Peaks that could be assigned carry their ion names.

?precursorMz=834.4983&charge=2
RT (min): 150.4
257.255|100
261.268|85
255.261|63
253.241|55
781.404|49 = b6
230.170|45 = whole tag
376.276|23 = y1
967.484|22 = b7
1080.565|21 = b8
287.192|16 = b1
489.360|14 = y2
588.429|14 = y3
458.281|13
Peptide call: (+229.16)-GPPANDWIVIK(+229.16)
How sure: 99%
Theoretical neutral mass: 1666.9812 Da
Matched intensity: 39%
Backbone bonds with an ion: 6 of 10
Order not shown by the fragments: P2-D6

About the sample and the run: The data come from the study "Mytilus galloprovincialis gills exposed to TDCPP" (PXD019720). Organism: Mytilus galloprovincialis. Experimental condition: run type: fraction series; material: gills; mixed conditions: control, solvent control (acetone) and TDCPP 10 µg/L at 7 and 28 days; extract: high pH reversed-phase peptide fraction; fraction: fraction 6. Cleaved with trypsin. MS/MS acquired on LTQ Orbitrap Elite.